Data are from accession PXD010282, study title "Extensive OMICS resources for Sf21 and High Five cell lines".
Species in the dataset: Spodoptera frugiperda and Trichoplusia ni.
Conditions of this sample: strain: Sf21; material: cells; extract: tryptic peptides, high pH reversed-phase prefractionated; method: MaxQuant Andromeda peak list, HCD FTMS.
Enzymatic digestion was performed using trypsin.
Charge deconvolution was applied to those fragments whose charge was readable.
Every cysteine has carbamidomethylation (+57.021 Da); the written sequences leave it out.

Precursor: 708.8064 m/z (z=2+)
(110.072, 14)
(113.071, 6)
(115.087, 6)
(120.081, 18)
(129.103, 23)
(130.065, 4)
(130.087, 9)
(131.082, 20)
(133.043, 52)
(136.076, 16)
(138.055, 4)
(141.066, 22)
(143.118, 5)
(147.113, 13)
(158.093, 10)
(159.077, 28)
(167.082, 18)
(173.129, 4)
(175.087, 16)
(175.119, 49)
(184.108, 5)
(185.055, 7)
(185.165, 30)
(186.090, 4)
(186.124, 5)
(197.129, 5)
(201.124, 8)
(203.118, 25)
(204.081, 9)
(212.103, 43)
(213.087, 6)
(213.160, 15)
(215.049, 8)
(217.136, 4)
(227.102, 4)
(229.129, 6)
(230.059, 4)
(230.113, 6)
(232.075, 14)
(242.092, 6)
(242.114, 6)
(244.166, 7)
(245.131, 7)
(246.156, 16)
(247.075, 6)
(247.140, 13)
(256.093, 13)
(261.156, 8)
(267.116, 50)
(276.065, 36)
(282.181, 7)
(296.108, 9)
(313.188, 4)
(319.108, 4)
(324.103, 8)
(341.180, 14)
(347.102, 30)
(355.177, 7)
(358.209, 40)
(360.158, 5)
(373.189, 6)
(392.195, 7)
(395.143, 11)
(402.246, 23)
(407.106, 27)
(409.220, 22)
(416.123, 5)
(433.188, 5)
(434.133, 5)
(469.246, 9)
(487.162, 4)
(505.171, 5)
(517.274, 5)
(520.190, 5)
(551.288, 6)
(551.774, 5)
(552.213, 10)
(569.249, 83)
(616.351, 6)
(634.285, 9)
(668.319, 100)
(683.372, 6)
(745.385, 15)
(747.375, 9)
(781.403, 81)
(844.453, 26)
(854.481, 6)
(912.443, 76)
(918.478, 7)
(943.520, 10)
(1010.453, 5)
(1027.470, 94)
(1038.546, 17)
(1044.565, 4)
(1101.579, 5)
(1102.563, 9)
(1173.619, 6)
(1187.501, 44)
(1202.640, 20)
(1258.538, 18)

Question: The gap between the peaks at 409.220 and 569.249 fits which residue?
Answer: A difference of 160.029 is observed; it matches cysteine (C) with carbamidomethylation, residue mass 160.031.

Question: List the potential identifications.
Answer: ASACDMLVCYAR, 99%

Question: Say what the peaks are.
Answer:
175.119	y1
246.156	y2
409.220	y3
569.249	y4
668.319	y5
781.403	y6
912.443	y7
1027.470	y8
1187.501	y9
1258.538	y10
159.077	b2
230.113	b3
505.171	b5
158.093	y1-NH3
229.129	y2-NH3
392.195	y3-NH3
1010.453	y8-NH3
141.066	b2-H2O
212.103	b3-H2O
487.162	b5-H2O
131.082	a2
185.165	int LV-CO
204.081	int AC-CO
213.160	int LV
217.136	int ML-CO
232.075	int AC
245.131	int ML
247.075	int DM
276.065	int CD
296.108	int CY-CO
319.108	int SAC
324.103	int CY
347.102	int ACD
360.158	int DML
373.189	int LVC
407.106	int CDM
434.133	int SACD
520.190	int CDML
133.043	immonium C(cam)
136.076	immonium Y

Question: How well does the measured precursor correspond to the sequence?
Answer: Expected m/z 708.8071; deviation -0.9 ppm.

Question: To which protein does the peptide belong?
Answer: Importin-5 (LOC118262844, A0A2H1V8C6, Spodoptera frugiperda), residues 689 to 700 (not unique: other genes encoding it, 2).

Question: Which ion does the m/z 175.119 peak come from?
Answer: At m/z 175.119 the ion is y1, which denotes the last residue (R), charge 1+.